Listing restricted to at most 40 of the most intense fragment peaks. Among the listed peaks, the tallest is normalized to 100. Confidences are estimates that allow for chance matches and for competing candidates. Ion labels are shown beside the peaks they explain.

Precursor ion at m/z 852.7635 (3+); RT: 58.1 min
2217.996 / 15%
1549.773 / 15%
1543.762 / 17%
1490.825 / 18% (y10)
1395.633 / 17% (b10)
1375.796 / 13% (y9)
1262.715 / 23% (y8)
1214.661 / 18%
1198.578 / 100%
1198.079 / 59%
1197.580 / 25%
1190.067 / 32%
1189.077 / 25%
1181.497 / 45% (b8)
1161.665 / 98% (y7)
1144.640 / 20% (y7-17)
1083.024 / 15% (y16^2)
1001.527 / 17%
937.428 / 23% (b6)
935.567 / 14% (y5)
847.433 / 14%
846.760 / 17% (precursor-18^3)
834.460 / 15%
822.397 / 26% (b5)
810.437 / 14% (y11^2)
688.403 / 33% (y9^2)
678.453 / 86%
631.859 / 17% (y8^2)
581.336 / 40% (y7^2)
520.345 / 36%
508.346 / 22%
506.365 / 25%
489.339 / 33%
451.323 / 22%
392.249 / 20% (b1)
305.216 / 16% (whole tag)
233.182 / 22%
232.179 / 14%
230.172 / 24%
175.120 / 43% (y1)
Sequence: [+304.2071]-SSNNDDEDLTPEQK[+304.2071]AER 0.99
Monoisotopic mass: 2555.2596 Da
Precursor error: +3.5 ppm
Share of listed intensity explained: 45%
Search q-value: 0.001
Protein: Transcription factor 4 (Tcf4, Q60722)
Location: 548-564
Precursor neutral mass: 2555.269 Da
Stretches of unproven order: S2-D5, P11-E12, Q13-E16

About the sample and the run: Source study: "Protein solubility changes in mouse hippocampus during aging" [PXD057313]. Organism of origin: Mus musculus. Recorded for this sample: run type: fraction series; material: hippocampus; fraction: 12. Enzymatic digestion was performed using trypsin. Fragmentation was carried out by HCD, with Orbitrap Exploris 480 as the instrument.